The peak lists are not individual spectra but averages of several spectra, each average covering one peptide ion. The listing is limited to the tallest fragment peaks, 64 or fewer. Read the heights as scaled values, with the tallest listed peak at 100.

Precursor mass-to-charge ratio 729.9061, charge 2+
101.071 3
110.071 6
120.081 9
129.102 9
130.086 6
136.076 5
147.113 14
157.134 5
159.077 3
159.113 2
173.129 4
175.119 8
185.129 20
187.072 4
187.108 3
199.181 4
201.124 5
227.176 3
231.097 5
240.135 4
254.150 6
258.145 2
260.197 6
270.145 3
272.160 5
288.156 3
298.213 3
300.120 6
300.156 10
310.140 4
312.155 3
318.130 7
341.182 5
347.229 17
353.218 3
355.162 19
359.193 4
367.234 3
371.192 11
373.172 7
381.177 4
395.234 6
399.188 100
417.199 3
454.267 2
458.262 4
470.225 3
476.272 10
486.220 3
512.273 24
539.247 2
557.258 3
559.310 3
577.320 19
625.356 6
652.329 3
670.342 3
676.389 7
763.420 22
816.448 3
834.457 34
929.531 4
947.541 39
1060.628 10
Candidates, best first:
1. [Formyl]-ALDAIIASVTESLK, 0.99
Formula: C64H111N15O23
Calculated monoisotopic mass: 1457.7977 Da
Intensity explained: 82%
Order taken from the database: A1-A4
Annotation: 147.11 = y1; 260.20 = y2; 347.23 = y3; 476.27 = y4; 577.32 = y5; 676.39 = y6; 763.42 = y7; 834.46 = y8; 947.54 = y9; 1060.63 = y10; 399.19 = b4; 512.27 = b5; 625.36 = b6; 129.10 = y1-H2O; 130.09 = y1-NH3; 458.26 = y4-H2O; 559.31 = y5-H2O; 816.45 = y8-H2O; 929.53 = y9-H2O; 310.14 = b3-H2O; 381.18 = b4-H2O; 185.13 = a2; 300.16 = a3; 371.19 = a4; 159.08 = int. AS; 159.11 = int. SV-CO; 173.13 = int. VT-CO; 187.07 = int. DA; 187.11 = int. SV; 199.18 = int. II-CO; 201.12 = int. VT; 227.18 = int. II; 231.10 = int. TE; 240.14 = int. ASV-H2O; 254.15 = int. IAS-H2O; 258.15 = int. ASV; 270.15 = int. SVT-H2O; 272.16 = int. IAS; 288.16 = int. SVT; 298.21 = int. AII; 300.12 = int. TES-H2O; 318.13 = int. TES; 359.19 = int. ASVT; 417.20 = int. SVTE

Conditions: Biological source: Escherichia coli. Note that fragmentation was by HCD.